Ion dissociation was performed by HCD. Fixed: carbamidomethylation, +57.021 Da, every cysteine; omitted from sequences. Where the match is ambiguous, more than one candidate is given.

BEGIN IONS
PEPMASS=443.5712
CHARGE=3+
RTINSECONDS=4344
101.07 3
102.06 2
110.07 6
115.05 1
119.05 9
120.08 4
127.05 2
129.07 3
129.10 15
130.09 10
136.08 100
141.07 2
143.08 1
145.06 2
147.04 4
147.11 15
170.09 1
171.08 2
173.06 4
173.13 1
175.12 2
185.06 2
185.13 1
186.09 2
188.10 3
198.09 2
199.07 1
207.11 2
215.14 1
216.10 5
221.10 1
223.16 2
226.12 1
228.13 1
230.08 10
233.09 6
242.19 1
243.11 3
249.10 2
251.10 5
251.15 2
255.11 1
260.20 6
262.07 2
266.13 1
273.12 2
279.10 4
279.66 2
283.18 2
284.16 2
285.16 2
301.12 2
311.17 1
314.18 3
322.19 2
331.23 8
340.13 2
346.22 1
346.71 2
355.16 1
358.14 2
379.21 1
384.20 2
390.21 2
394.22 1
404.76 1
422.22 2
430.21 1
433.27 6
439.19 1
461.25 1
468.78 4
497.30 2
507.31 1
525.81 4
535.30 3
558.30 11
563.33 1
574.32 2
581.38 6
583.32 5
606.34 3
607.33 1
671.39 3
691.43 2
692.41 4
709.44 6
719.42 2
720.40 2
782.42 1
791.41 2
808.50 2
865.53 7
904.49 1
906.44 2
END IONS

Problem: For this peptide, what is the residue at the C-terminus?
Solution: It is lysine (K).

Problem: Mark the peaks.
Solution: y(1) at 147.11, y(2) at 260.20, y(3) at 331.23, y(5) at 581.38, y(6) at 709.44, y(7) at 808.50, y(7)++ at 404.76, y(8) at 865.53, y(8)++ at 433.27, y(9)++ at 468.78, y(10)++ at 497.30, y(11)++ at 525.81, y(12)++ at 583.32, b(2) at 279.10, y(1)-H2O at 129.10, y(1)-NH3 at 130.09, y(2)-H2O at 242.19, y(6)-NH3 at 692.41, b(2)-NH3 at 262.07, a(2) at 251.10, internal GG at 115.05, internal GA at 129.07, internal N(deam)G-CO at 145.06, internal N(deam)G at 173.06, internal IA at 185.13, internal GGA at 186.09, internal HI-CO at 223.16, internal VQ at 228.13, internal N(deam)GG at 230.08, internal GGAG at 243.11, internal HI at 251.15, internal QH at 266.13, internal GVQ at 285.16, internal N(deam)GGA at 301.12, internal HIA at 322.19, internal QHI at 379.21, internal GVQH at 422.22, immonium Q at 101.07, immonium H at 110.07, immonium Y at 136.08

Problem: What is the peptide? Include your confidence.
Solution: {"YN(deam)GGAGVQHIALK": 0.99}

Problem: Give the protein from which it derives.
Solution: 4-hydroxyphenylpyruvate dioxygenase (HPD, P32754), residues 258 to 270.